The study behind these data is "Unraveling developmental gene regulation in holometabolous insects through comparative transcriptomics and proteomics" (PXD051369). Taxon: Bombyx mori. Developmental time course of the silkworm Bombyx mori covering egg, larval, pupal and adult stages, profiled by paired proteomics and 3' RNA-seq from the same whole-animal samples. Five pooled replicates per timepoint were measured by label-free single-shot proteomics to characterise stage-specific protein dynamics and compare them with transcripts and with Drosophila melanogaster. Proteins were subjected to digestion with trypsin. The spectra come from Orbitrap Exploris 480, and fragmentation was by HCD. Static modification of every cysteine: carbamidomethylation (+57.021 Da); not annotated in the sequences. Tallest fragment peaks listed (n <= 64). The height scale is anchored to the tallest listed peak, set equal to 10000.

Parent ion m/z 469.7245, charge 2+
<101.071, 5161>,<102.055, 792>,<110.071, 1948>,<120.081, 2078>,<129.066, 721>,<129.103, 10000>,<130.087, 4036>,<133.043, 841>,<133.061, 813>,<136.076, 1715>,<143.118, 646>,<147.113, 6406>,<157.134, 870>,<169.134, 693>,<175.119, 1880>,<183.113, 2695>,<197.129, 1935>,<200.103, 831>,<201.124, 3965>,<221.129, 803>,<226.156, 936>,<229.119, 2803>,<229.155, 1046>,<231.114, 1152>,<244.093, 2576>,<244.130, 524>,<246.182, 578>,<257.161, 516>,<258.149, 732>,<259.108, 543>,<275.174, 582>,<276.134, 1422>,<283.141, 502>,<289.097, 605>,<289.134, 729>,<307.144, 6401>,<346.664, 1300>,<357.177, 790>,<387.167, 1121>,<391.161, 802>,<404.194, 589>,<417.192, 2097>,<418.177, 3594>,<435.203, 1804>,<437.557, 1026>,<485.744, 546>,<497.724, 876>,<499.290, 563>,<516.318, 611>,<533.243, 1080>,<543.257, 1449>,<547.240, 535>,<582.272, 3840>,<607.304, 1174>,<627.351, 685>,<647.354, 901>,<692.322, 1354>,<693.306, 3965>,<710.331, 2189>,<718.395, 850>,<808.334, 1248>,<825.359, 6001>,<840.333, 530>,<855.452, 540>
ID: LDQFQCK
Reliability: 0.99
PTMs: only the fixed ones | Monoisotopic mass: 937.4328 Da | Error: +1.8 ppm | Intensity explained: 66% | Cleavages seen: 6 of 6 | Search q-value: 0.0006 | Observed mass: 937.434 Da | Order not fixed by the main ion series: none
Peak assignments:
immonium Q 101.071
immonium F 120.081
y1-H2O+ 129.103
y1-NH3+ 130.087
immonium C(cam) 133.043
y1+ 147.113
a2+ 201.124
b2+ 229.119
int DQ 244.093
int QF 276.134
int QC 289.097
y2-H2O+ 289.134
y2+ 307.144
b3+ 357.177
int DQF 391.161
int QFQ 404.194
y3-H2O+ 417.192
y3-NH3+ 418.177
y3+ 435.203
y4+ 582.272
y5-NH3+ 693.306
y5+ 710.331
y6-NH3+ 808.334
y6+ 825.359